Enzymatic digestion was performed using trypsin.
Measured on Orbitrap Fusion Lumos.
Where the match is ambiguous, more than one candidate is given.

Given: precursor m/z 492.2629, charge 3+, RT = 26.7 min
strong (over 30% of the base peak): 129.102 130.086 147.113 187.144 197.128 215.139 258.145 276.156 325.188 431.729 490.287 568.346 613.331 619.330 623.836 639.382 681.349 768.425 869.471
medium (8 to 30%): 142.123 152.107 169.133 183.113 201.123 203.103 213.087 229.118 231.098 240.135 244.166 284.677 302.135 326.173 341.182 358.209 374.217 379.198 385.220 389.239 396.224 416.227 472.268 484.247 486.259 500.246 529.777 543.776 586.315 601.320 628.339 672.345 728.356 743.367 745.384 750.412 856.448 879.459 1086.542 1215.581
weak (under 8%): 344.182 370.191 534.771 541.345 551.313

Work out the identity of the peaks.
147.113	y1 +K
276.156	y2 +E
389.239	y3 +I
490.287	y4 +T
619.330	y5 +E
374.217	y6^2 +K
431.729	y7^2 +D
623.836	y10^2 +LRD
416.227	y10^3
681.349	y11^2 +D
229.118	b2 +LD
613.331	b5 +LRD
728.356	b6 +D
856.448	b7 +K
1086.542	b9 +ET
543.776	b9^2
129.102	y1-H2O
130.086	y1-NH3
258.145	y2-H2O
601.320	y5-H2O
672.345	y11-H2O^2
484.247	b8-H2O^2
534.771	b9-H2O^2
201.123	a2
486.259	precursor-H2O^3
187.144	int TI-CO
197.128	int TI-H2O
203.103	int ET-CO
213.087	int ET-H2O
215.139	int TI
231.098	int ET
326.173	int ETI-H2O
344.182	int ETI
385.220	int DLR
500.246	int DLRD

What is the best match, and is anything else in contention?
LDLRDDKETIEK (prob. 99%)